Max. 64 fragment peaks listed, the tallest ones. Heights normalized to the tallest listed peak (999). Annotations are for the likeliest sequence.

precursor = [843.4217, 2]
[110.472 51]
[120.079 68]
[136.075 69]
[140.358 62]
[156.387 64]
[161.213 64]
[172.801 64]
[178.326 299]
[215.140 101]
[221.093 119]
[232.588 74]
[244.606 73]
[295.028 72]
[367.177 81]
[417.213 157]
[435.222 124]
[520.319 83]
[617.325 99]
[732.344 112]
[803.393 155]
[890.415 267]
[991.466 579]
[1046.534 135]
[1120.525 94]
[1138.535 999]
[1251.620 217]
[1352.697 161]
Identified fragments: 120.079: imm F | 136.075: imm Y | 215.140: internal-LT | 221.093: b2 | 417.213: b4-H2O | 435.222: b4 | 617.325: y5 | 732.344: y6 | 803.393: y7 | 890.415: y8 | 991.466: y9 | 1120.525: y10-H2O | 1138.535: y10 | 1251.620: y11
Candidates, best first:
1. YGLTLFTSADEALER, 99%
Formula: C75H116N18O26 | Precursor neutral mass: 1684.829 Da | Order not fixed by the main ion series: Y1-G2, L3-T4, E11-R15

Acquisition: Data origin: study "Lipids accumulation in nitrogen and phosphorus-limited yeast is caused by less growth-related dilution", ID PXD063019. Species in the dataset: Yarrowia lipolytica and Rhodotorula toruloides. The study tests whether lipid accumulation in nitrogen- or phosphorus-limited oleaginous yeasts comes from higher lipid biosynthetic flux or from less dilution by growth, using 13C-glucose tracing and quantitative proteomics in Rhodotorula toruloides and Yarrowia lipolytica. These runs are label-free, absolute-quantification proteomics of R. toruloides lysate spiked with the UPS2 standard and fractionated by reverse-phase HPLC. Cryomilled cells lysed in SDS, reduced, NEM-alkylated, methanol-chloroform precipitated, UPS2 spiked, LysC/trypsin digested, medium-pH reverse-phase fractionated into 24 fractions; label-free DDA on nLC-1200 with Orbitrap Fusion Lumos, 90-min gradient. Sample conditions: strain: IFO0880; material: cells; method: label-free data-dependent acquisition, Orbitrap Fusion Lumos. Proteins were proteolysed with trypsin. Frag. method: HCD.